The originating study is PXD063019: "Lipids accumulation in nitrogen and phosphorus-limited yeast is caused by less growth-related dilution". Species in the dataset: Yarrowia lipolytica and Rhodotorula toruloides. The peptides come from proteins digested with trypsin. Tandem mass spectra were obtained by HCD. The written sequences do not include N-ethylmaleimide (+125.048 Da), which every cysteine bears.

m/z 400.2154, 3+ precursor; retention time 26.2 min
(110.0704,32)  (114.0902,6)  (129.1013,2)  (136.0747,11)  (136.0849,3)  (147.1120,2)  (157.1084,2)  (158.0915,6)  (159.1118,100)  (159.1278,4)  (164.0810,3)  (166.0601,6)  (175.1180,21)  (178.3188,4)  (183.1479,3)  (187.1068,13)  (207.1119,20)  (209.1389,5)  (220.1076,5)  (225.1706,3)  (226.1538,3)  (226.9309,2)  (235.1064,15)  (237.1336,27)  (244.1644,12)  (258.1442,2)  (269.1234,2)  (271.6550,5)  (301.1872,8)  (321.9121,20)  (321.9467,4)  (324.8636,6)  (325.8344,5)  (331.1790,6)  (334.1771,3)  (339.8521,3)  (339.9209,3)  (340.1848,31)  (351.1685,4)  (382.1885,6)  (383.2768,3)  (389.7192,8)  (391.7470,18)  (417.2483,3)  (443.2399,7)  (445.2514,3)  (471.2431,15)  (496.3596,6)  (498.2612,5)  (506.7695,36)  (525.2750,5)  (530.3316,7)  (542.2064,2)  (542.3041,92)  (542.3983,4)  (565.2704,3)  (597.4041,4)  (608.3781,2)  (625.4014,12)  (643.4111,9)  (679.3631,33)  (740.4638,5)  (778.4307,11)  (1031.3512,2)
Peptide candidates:
  SVAYVHPNGVR, 99%
Mods: none | Calculated mass: 1197.6255 Da | Mass error: -0.9 ppm | Share of listed intensity explained: 69% | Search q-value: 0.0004 | Precursor neutral mass: 1197.624 Da | Order not shown by the fragments: S1-V2, N8-V10
Ion assignments:
mz,ion
110.0704,Imm-H
136.0747,Imm-Y
157.1084,y1-H2O
158.0915,y1-NH3
159.1118,a2
175.1180,y1
187.1068,b2
207.1119,internal-AY-CO
209.1389,internal-VH-CO
235.1064,internal-AY
237.1336,internal-VH
258.1442,b3
269.1234,internal-PNG
271.6550,y5^2
334.1771,internal-VAY
340.1848,y6^2
389.7192,y7^2
445.2514,y4
498.2612,y9-NH3^2
506.7695,y9^2
525.2750,y5-NH3
542.3041,y5
679.3631,y6
778.4307,y7